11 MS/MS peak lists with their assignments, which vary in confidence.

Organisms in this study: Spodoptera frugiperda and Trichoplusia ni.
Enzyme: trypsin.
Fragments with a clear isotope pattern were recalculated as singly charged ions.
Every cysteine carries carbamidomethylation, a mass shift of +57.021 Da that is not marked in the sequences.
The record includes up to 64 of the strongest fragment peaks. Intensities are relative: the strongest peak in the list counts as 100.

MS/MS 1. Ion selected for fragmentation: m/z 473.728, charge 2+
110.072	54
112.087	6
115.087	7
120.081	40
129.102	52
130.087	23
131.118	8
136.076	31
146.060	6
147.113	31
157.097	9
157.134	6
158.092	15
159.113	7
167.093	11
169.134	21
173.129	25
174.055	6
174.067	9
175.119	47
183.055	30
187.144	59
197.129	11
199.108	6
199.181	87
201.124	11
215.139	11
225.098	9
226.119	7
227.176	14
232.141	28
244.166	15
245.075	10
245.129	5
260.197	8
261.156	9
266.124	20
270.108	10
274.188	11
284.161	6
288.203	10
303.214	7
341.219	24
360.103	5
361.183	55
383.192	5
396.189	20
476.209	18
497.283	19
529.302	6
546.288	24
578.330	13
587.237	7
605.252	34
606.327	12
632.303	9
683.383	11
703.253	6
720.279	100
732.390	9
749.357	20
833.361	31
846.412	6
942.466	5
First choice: LLDEDEGR (confidence 0.98)
Calculated monoisotopic mass: 945.4403 Da
Intensity explained: 37%
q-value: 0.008
Order taken from the database: none
What each peak is: 175.119 -> y1 | 232.141 -> y2 | 361.183 -> y3 | 476.209 -> y4 | 605.252 -> y5 | 720.279 -> y6 | 833.361 -> y7 | 227.176 -> b2 | 158.092 -> y1-NH3 | 587.237 -> y5-H2O | 703.253 -> y6-NH3 | 199.181 -> a2 | 360.103 -> int. DED | 112.087 -> Imm-R-NH3

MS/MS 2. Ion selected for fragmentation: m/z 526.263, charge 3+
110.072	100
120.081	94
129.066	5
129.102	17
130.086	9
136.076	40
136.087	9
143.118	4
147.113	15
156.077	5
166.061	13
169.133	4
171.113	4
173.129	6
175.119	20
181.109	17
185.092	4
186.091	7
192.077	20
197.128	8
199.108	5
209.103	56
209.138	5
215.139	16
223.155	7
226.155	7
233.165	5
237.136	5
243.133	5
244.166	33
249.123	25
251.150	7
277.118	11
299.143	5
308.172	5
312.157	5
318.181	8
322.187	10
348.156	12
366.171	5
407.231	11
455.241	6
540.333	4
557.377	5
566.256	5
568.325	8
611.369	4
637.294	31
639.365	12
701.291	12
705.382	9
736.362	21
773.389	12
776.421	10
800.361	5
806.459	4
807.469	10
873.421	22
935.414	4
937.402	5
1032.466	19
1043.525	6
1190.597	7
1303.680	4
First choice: unidentified

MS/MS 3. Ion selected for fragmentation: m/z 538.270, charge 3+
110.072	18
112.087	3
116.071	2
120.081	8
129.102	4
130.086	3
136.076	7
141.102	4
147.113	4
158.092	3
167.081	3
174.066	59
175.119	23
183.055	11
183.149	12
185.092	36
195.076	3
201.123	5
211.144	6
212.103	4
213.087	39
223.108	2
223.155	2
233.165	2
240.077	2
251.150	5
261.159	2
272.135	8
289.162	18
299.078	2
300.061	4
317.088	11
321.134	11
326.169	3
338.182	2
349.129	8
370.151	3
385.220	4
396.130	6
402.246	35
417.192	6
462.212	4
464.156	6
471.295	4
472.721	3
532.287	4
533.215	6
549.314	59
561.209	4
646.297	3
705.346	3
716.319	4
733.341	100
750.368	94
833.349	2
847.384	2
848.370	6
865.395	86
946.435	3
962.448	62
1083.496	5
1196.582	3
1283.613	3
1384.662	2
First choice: none found

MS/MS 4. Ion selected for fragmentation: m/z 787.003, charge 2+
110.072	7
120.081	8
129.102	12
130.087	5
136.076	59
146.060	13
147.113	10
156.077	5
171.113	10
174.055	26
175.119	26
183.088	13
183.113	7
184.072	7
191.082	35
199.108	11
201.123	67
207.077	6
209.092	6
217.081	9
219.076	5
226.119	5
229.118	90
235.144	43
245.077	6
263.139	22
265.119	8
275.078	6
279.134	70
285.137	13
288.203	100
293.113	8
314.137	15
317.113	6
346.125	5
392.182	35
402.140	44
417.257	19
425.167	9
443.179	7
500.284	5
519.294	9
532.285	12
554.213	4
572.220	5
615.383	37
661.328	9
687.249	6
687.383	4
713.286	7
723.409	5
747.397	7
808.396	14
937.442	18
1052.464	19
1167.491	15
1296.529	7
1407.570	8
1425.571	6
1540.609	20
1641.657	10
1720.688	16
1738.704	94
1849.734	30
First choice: none found

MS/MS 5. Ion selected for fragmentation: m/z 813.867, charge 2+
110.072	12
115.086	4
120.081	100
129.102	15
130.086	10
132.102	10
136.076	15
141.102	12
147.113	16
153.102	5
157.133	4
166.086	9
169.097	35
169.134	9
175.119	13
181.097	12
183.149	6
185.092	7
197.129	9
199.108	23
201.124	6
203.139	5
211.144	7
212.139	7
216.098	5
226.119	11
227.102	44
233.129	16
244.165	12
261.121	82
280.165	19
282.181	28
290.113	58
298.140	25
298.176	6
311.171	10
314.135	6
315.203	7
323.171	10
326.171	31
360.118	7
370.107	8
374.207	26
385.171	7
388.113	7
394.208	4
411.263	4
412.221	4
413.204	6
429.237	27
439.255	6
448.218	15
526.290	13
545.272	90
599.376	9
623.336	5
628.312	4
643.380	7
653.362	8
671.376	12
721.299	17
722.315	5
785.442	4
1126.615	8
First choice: unknown

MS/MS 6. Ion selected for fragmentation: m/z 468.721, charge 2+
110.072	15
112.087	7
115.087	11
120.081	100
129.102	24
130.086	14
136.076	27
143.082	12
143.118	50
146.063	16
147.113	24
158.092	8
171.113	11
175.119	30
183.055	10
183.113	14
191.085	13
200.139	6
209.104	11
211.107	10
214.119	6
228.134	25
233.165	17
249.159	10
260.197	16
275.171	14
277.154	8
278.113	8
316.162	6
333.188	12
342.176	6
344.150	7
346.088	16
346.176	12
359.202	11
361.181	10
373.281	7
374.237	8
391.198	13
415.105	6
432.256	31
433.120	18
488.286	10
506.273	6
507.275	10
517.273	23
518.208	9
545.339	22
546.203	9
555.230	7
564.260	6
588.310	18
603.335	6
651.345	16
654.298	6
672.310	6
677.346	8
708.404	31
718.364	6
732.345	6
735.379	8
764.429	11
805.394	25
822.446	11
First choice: MSDDDLLK (confidence 0.90)
Calculated monoisotopic mass: 935.4270 Da
Intensity explained: 14%
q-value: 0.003
Order taken from the database: none
What each peak is: 147.113 -> y1 | 260.197 -> y2 | 373.281 -> y3 | 603.335 -> y5 | 718.364 -> y6 | 805.394 -> y7 | 129.102 -> y1-H2O | 130.086 -> y1-NH3 | 191.085 -> a2

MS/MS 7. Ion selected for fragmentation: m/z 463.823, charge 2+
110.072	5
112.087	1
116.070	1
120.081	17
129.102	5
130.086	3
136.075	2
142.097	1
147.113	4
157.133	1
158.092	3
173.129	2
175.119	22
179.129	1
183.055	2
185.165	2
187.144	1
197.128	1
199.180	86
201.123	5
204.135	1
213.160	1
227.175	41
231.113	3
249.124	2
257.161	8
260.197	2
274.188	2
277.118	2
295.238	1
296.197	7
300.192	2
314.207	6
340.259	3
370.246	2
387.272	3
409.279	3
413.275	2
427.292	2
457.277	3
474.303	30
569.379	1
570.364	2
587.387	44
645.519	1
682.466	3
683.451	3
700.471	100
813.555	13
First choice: IIILSLVR (confidence 0.98)
Calculated monoisotopic mass: 925.6324 Da
Intensity explained: 87%
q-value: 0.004
Order taken from the database: none
What each peak is: 175.119 -> y1 | 274.188 -> y2 | 387.272 -> y3 | 474.303 -> y4 | 587.387 -> y5 | 700.471 -> y6 | 813.555 -> y7 | 227.175 -> b2 | 340.259 -> b3 | 158.092 -> y1-NH3 | 257.161 -> y2-NH3 | 370.246 -> y3-NH3 | 457.277 -> y4-NH3 | 569.379 -> y5-H2O | 570.364 -> y5-NH3 | 682.466 -> y6-H2O | 683.451 -> y6-NH3 | 199.180 -> a2 | 173.129 -> int. LS-CO | 185.165 -> int. LV-CO | 201.123 -> int. LS | 213.160 -> int. LV | 296.197 -> int. ILS-H2O | 300.192 -> int. SLV | 314.207 -> int. ILS | 413.275 -> int. LSLV | 427.292 -> int. IILS | 112.087 -> Imm-R-NH3

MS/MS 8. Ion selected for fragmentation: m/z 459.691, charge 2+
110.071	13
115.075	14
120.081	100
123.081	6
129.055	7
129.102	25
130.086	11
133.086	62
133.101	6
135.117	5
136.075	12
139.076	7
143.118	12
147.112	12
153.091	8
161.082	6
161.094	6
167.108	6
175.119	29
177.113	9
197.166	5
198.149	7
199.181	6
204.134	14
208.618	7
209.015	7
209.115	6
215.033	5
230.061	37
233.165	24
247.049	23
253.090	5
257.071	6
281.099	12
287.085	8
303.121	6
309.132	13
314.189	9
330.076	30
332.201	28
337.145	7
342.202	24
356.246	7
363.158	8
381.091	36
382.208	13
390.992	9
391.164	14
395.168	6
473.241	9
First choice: unassigned

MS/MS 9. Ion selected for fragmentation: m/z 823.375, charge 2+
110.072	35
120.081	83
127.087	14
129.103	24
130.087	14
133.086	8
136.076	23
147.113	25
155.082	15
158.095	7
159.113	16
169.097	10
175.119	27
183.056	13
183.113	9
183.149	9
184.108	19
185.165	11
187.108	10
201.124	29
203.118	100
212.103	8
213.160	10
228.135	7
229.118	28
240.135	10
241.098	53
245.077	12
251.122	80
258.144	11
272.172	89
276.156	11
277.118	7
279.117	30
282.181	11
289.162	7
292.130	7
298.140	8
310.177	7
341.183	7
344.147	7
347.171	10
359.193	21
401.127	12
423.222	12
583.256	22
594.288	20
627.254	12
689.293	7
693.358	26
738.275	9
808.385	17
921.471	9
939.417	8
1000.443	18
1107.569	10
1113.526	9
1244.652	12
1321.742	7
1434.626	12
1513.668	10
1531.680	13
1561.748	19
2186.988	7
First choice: unidentified

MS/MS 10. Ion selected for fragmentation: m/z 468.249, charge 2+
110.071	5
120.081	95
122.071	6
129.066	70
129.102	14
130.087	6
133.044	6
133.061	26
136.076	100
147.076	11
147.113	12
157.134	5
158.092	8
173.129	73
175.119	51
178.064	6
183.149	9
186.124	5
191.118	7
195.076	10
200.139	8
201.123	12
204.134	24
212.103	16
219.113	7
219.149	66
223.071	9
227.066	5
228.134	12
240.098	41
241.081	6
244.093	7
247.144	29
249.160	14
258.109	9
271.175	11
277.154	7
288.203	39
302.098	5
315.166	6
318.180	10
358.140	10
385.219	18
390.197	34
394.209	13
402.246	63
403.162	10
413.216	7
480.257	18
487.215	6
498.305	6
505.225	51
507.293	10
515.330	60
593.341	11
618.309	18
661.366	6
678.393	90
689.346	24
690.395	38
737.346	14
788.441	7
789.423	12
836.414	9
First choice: EQYLNLR (confidence 0.95)
Calculated monoisotopic mass: 934.4872 Da
Intensity explained: 38%
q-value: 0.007
Order taken from the database: E1-Q2
What each peak is: 175.119 -> y1 | 288.203 -> y2 | 402.246 -> y3 | 515.330 -> y4 | 678.393 -> y5 | 258.109 -> b2 | 158.092 -> y1-NH3 | 271.175 -> y2-NH3 | 385.219 -> y3-NH3 | 498.305 -> y4-NH3 | 661.366 -> y5-NH3 | 789.423 -> y6-NH3 | 240.098 -> b2-H2O | 241.081 -> b2-NH3 | 403.162 -> b3-H2O | 136.076 -> Imm-Y

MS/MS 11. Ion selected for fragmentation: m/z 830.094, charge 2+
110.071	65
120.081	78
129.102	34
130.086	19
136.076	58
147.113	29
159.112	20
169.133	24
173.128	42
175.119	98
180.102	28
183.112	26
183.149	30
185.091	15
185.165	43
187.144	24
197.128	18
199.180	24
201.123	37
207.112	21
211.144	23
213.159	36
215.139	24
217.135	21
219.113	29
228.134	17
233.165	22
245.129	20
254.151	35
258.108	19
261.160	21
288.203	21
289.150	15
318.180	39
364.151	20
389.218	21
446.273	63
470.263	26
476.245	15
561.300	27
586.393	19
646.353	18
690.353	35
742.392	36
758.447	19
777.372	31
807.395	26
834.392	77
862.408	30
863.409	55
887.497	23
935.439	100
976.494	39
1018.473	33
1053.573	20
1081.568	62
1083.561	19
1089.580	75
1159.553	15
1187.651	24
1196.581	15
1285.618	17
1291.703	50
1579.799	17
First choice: no reliable match